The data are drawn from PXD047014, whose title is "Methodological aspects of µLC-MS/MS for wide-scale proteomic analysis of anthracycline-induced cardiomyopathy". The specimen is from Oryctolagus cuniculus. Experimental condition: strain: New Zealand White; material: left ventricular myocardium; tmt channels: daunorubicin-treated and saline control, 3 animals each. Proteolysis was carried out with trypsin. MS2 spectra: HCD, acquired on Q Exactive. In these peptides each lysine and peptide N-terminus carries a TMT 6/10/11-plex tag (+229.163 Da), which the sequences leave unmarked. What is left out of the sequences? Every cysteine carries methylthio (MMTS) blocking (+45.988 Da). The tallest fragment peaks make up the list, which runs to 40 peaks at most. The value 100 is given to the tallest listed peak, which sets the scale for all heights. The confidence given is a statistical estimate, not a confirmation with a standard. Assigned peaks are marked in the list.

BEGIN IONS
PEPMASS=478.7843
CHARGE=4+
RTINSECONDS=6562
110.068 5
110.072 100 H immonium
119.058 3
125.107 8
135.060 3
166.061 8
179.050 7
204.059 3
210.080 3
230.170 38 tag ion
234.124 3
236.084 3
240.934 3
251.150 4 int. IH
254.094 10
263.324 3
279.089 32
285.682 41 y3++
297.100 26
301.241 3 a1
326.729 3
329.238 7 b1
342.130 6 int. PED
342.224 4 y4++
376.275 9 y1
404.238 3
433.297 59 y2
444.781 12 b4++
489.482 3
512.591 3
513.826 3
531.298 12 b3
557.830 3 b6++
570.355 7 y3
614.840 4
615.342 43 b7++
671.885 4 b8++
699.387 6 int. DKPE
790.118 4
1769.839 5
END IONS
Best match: VSDKPEDIHGK (prob. 0.99)
Chemical formula: C76[13C]12H145N18[15N]3O25
Intensity explained: 71%
Backbone bonds with an ion: 8 of 10